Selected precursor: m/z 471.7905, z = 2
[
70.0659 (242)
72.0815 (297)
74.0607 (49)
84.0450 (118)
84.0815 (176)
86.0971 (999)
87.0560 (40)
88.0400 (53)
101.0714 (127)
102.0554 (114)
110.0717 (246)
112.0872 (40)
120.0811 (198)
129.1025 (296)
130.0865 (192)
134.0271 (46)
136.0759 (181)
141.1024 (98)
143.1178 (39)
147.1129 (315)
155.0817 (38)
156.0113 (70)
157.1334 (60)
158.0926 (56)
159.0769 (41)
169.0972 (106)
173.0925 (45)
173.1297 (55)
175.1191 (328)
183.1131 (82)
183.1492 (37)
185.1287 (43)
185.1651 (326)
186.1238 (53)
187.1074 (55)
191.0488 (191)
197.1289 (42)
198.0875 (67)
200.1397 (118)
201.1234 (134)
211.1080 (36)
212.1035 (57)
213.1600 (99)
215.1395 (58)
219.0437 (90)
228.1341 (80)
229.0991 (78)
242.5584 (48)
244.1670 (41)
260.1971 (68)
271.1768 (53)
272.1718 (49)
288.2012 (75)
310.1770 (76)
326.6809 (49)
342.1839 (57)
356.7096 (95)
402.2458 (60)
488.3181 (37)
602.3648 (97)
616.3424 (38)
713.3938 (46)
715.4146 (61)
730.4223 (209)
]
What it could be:
* LVQNSLIR, 0.99
Modifications: none; Molecular formula: C41H75N13O12; Calculated mass: 941.5658 Da; Mass error: +0.7 ppm; Source protein: Probable urocanate hydratase (Y51H4A.7, Q9NAE2); Measured neutral mass: 941.566 Da
Peak assignments: Imm-V at 72.08, Imm-Q-NH3 at 84.05, Imm-L/I at 86.10, Imm-N at 87.06, Imm-Q at 101.07, Imm-R-NH3 at 112.09, y1-NH3 at 158.09, y1 at 175.12, a2 at 185.17, b2 at 213.16, y2-NH3 at 271.18, y2 at 288.20, y6-H2O++ at 356.71, y4 at 488.32, y5 at 602.36, y6-NH3 at 713.39, y6 at 730.42

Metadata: Species in the dataset: Caenorhabditis elegans and Homo sapiens. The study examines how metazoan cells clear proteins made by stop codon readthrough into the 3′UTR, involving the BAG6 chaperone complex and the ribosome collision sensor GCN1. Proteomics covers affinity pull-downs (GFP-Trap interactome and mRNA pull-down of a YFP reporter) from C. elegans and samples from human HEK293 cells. Proteolysis: trypsin. The measurements used Q Exactive HF as the mass spectrometer and HCD for fragmentation.